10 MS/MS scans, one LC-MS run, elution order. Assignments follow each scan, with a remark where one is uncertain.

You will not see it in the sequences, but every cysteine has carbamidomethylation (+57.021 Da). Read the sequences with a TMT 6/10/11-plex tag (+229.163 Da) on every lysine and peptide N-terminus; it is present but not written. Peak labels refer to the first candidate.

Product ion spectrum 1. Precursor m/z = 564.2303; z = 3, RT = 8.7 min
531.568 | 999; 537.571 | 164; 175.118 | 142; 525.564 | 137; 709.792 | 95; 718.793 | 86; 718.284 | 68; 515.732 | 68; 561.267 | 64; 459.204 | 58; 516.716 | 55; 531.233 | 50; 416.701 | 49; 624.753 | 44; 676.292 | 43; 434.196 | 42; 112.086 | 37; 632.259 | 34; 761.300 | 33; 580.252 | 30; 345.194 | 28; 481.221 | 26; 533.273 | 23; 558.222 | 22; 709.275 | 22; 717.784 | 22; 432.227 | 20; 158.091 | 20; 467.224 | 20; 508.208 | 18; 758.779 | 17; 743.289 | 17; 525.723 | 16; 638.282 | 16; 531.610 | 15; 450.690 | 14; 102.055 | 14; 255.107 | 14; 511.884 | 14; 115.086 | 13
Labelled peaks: 175.118 = y1 +R, 434.196 = y4 +GSD, 345.194 = b1 +D, 432.227 = b2 +S, 561.267 = b3 +E, 676.292 = b4 +D, 416.701 = b5²⁺ +R, 481.221 = b6²⁺ +E, 758.779 = b11²⁺, 158.091 = y1-NH3, 632.259 = y6-H3PO4, 761.300 = y7-H3PO4, 459.204 = y8-H3PO4²⁺, 516.716 = y9-H3PO4²⁺, 624.753 = y11-H3PO4²⁺, 515.732 = b7-H3PO4²⁺, 580.252 = b8-H3PO4²⁺, 709.792 = b11-H3PO4²⁺, 533.273 = a3, 531.568 = precursor-H3PO4³⁺, 558.222 = precursor-H2O³⁺, 102.055 = E immonium, 112.086 = R-NH3 immonium
Candidate: DSEDRES(ph)EGSDR
Assignment confidence: 0.99
Modified residues: phosphorylation on S7
Chemical formula: C58[13C]4H101N19[15N]O33P
Calculated mass: 1689.6682 Da
Precursor error: +0.5 ppm
Share of listed intensity explained: 74%
Taxon: Danio rerio

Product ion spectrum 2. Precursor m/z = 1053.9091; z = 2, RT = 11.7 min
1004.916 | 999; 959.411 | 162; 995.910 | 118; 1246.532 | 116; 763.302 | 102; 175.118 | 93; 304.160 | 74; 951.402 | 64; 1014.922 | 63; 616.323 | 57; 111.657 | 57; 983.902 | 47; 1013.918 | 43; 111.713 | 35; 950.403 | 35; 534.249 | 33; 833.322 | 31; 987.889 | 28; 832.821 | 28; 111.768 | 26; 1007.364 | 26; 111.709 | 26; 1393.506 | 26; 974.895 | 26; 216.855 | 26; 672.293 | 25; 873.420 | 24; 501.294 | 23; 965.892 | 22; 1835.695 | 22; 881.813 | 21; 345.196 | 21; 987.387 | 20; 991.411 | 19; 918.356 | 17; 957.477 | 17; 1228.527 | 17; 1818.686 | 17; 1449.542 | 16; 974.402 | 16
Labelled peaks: 175.118 = y1 +R, 304.160 = y2 +E, 534.249 = y4 +TE, 881.813 = y14²⁺, 345.196 = b1 +D, 501.294 = b2 +R, 616.323 = b3 +D, 873.420 = b6 +GAE, 1246.532 = b9 +EED, 763.302 = y6-H3PO4, 1007.364 = y8-H3PO4, 1393.506 = y12-H3PO4, 832.821 = y14-H3PO4²⁺, 1228.527 = b9-H2O, 1004.916 = precursor-H3PO4²⁺, 833.322 = y14-H3PO4²⁺ isotope
Candidate: DRDGAEEEDCS(ph)TEER
Assignment confidence: 0.98
Modified residues: phosphorylation on S11
Chemical formula: C74[13C]4H125N23[15N]O40PS
Calculated mass: 2105.8048 Da
Precursor error: -0.5 ppm
Share of listed intensity explained: 64%
Taxon: Danio rerio

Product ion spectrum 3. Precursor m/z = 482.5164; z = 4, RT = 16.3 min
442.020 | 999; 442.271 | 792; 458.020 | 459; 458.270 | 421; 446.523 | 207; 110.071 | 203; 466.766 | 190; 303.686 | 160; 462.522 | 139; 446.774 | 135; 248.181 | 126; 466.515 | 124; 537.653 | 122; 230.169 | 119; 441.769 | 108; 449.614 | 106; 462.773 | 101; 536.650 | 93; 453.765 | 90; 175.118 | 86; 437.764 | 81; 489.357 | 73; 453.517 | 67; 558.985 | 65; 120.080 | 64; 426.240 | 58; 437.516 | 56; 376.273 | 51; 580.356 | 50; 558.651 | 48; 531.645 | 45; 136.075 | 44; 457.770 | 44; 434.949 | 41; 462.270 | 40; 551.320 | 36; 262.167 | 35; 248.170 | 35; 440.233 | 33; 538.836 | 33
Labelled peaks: 376.273 = y1 +K, 489.357 = y2 +L, 538.836 = y5²⁺ +DKD, 262.167 = b2²⁺ +RH, 303.686 = b3-H3PO4²⁺, 458.020 = precursor-H3PO4⁴⁺, 466.515 = precursor-CH4SO⁴⁺, 110.071 = H immonium, 230.169 = whole tag, 458.270 = precursor-H3PO4⁴⁺ isotope, 466.766 = precursor-CH4SO⁴⁺ isotope
Candidate: RHT(ph)M(ox)DKDLK
Assignment confidence: 0.98
Modified residues: phosphorylation on T3 and oxidation on M4
Chemical formula: C71[13C]12H143N19[15N]3O25PS
Calculated mass: 1926.0367 Da
Precursor error: -0.1 ppm
Share of listed intensity explained: 32%
Taxon: Danio rerio

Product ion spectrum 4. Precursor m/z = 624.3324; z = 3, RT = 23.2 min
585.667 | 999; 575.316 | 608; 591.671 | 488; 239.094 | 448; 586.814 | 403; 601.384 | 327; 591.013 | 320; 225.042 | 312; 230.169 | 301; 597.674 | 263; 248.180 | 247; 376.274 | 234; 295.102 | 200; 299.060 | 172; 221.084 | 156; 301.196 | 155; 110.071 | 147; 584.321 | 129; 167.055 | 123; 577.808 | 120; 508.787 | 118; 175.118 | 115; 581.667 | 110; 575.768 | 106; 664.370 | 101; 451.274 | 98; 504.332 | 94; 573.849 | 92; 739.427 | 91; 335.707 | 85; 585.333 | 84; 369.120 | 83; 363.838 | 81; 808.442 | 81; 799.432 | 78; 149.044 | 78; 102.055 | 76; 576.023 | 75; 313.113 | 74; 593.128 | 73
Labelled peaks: 376.274 = y1 +K, 504.332 = y2 +Q, 601.384 = y3 +P, 301.196 = y3²⁺, 508.787 = b7²⁺, 335.707 = y4-H3PO4²⁺, 586.814 = b9-H3PO4²⁺, 591.671 = precursor-H3PO4³⁺, 230.169 = whole tag
Candidate: RYPPSVSSS(ph)PQK
Assignment confidence: 0.85
Close rivals: something else 0.15
Modified residues: phosphorylation on S9
Chemical formula: C74[13C]8H134N19[15N]2O26P
Calculated mass: 1869.9756 Da
Precursor error: -0.1 ppm
Share of listed intensity explained: 28%
Taxon: Danio rerio

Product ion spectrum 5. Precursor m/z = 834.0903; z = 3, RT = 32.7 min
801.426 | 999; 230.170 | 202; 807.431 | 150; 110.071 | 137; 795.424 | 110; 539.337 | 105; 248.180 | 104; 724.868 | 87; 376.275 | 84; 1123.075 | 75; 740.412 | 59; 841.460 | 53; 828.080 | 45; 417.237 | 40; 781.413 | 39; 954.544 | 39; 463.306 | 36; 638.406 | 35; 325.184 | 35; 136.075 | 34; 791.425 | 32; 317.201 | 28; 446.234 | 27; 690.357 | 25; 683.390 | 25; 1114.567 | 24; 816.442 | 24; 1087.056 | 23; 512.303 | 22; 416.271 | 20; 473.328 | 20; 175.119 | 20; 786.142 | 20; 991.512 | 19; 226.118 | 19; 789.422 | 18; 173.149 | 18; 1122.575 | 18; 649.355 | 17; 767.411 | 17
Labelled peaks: 376.275 = y1 +K, 463.306 = y2 +S, 683.390 = y4 +GY, 740.412 = y5 +G, 841.460 = y6 +T, 954.544 = y7 +L, 317.201 = b1 +S, 416.271 = b2 +V, 417.237 = b6²⁺, 690.357 = b11²⁺, 816.442 = b6-NH3, 724.868 = b12-H3PO4²⁺, 781.413 = b13-H3PO4²⁺, 801.426 = precursor-H3PO4³⁺, 828.080 = precursor-H2O³⁺, 136.075 = Y immonium, 230.170 = whole tag
Candidate: SVSSSRPFSSQS(ph)LTGGYSK
Assignment confidence: 0.85
Close rivals: SVSSSRPFS(ph)SQSLTGGYSK 0.05; SVSSSRPFSS(ph)QSLTGGYSK 0.05
Modified residues: phosphorylation on S12
Chemical formula: C99[13C]8H173N26[15N]2O38P
Calculated mass: 2499.2412 Da
Precursor error: +3.1 ppm
Share of listed intensity explained: 63%
Taxon: Danio rerio

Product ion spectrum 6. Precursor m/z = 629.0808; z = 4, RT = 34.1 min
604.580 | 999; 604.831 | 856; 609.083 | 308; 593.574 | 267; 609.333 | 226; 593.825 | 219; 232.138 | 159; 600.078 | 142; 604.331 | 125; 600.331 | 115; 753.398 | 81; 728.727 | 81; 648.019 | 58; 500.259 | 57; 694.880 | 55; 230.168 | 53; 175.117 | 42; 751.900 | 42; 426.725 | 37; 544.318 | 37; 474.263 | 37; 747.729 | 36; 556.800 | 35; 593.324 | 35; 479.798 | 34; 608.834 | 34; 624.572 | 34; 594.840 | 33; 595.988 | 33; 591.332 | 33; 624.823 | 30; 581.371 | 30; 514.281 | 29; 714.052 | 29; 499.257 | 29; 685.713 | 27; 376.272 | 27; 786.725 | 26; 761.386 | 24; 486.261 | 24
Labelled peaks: 175.117 = y1 +R, 232.138 = y2 +G, 474.263 = y4 +LE, 479.798 = b4²⁺, 544.318 = b5²⁺ +E, 594.840 = b6²⁺ +T, 694.880 = b8²⁺ +AE, 751.900 = b9²⁺ +N, 591.332 = b11³⁺ +LR, 761.386 = b15³⁺, 514.281 = y9-H3PO4²⁺, 604.580 = precursor-H3PO4⁴⁺, 624.572 = precursor-H2O⁴⁺, 624.823 = precursor-NH3⁴⁺, 230.168 = whole tag, 604.831 = precursor-H3PO4⁴⁺ isotope
Candidate: EKLEETAENLRTS(ph)LEGR
Assignment confidence: 0.75
Close rivals: EKLEETAENLRT(ph)SLEGR 0.20
Taxon: Danio rerio

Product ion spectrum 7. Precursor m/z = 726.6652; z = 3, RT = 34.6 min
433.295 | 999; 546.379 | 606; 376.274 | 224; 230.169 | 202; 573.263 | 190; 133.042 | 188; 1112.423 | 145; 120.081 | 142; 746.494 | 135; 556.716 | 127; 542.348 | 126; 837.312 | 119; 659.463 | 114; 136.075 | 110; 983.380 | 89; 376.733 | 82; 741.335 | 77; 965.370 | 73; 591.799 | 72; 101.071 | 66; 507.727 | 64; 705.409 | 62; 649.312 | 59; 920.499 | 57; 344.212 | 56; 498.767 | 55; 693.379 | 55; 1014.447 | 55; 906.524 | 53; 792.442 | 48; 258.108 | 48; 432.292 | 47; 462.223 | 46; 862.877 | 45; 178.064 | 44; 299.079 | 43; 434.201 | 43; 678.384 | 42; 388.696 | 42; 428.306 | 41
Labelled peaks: 376.274 = y1 +K, 433.295 = y2 +G, 546.379 = y3 +L, 659.463 = y4 +L, 746.494 = y5 +S, 906.524 = y6 +C, 344.212 = b1 +N, 983.380 = b6, 1112.423 = b7 +E, 573.263 = b3-H3PO4, 837.312 = b5-H2O, 965.370 = b6-H2O, 1014.447 = b7-H3PO4, 258.108 = internal QE, 101.071 = Q immonium, 133.042 = C(cam) immonium, 230.169 = whole tag
Candidate: NCS(ph)PSQECCSLLGK
Assignment confidence: 0.99
Modified residues: phosphorylation on S3
Chemical formula: C79[13C]8H147N22[15N]2O32PS3
Calculated mass: 2176.9722 Da
Precursor error: +0.7 ppm
Share of listed intensity explained: 69%
Taxon: Danio rerio

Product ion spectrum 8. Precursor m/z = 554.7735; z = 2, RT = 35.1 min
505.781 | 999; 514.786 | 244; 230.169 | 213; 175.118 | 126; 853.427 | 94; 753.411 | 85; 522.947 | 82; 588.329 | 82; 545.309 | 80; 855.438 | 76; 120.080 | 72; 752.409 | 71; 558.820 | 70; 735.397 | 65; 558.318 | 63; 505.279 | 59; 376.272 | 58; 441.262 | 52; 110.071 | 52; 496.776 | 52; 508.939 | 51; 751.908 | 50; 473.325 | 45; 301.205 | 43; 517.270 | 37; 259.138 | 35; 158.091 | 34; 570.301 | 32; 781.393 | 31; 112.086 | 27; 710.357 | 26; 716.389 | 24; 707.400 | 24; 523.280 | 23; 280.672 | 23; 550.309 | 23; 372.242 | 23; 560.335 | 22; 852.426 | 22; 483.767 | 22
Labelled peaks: 175.118 = y1 +R, 570.301 = y4 +FFT, 301.205 = b1 +A, 372.242 = b2 +A, 158.091 = y1-NH3, 259.138 = y2-NH3, 710.357 = y6-H3PO4, 441.262 = b3-H3PO4, 588.329 = b4-H3PO4, 735.397 = b5-H3PO4, 505.781 = precursor-H3PO4²⁺, 112.086 = R-NH3 immonium, 120.080 = F immonium, 230.169 = whole tag
Candidate: AAS(ph)FFTR
Assignment confidence: 0.95
Modified residues: phosphorylation on S3
Chemical formula: C45[13C]4H75N11[15N]O15P
Calculated mass: 1107.5317 Da
Precursor error: +0.7 ppm
Share of listed intensity explained: 55%
Taxon: Danio rerio

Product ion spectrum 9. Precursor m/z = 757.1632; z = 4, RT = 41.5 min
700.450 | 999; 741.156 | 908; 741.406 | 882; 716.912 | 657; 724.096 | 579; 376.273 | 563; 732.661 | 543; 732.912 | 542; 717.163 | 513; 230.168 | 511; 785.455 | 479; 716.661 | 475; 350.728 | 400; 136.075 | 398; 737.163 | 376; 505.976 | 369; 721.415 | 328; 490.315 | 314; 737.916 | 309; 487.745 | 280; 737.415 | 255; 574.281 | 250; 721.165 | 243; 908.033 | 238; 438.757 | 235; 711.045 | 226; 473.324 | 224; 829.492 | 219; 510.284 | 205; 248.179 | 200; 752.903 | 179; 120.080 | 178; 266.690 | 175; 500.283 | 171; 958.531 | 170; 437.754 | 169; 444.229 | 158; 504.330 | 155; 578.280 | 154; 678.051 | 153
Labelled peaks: 266.690 = y2²⁺ +KR, 505.976 = y9³⁺, 908.033 = y12²⁺ +ALD, 785.455 = y17³⁺, 574.281 = b3-H3PO4, 732.661 = precursor-H3PO4⁴⁺, 752.903 = precursor-NH3⁴⁺, 230.168 = whole tag, 732.912 = precursor-H3PO4⁴⁺ isotope
Candidate: M(ox)QS(ph)PELTVALDKELSPAEKR
Assignment confidence: 0.60
Close rivals: something else 0.40

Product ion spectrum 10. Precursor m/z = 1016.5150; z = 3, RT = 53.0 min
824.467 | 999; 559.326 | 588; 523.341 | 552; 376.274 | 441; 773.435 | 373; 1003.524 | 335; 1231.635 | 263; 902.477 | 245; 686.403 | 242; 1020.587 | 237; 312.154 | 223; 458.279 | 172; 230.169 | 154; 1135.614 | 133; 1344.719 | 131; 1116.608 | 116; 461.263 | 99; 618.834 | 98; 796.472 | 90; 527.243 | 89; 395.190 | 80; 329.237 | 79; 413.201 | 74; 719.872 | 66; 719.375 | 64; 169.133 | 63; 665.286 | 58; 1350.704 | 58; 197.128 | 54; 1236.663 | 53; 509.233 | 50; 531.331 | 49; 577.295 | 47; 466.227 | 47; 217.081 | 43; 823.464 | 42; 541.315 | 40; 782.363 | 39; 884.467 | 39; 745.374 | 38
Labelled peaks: 376.274 = y1 +K, 523.341 = y2 +F, 686.403 = y3 +Y, 773.435 = y4 +S, 902.477 = y5 +E, 1003.524 = y6 +T, 1116.608 = y7 +L, 1231.635 = y8 +D, 1344.719 = y9 +I, 329.237 = b1 +V, 458.279 = b2 +E, 559.326 = b3 +T, 824.467 = b6 +PPA, 1020.587 = b8 +PV, 1135.614 = b9 +D, 1236.663 = b10 +T, 1350.704 = b11 +N, 884.467 = y5-H2O, 541.315 = b3-H2O, 531.331 = a3, 796.472 = a6, 169.133 = internal PV-CO, 197.128 = internal PV, 217.081 = internal DT, 312.154 = internal PVD, 413.201 = internal PVDT, 527.243 = internal PVDTN, 577.295 = internal PPAPVD, 230.169 = whole tag
Candidate: VETPPAPVDTNSS(ph)VIDLTESYFK
Assignment confidence: 0.70
Close rivals: VETPPAPVDTNS(ph)SVIDLTESYFK 0.25
Taxon: Danio rerio

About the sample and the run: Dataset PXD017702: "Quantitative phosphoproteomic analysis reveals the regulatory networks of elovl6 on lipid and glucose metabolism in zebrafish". Source species: Danio rerio. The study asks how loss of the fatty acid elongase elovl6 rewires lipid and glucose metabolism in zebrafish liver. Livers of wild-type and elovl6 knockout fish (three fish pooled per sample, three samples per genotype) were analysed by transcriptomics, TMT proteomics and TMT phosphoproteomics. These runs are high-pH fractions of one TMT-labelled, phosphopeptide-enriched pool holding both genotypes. Recorded for this sample: material: liver; extract: IMAC phosphopeptide enrichment; tmt mix: wild type and elovl6 knockout livers. The enzyme used for digestion was trypsin. Spectra from Q Exactive Plus, fragmentation method HCD.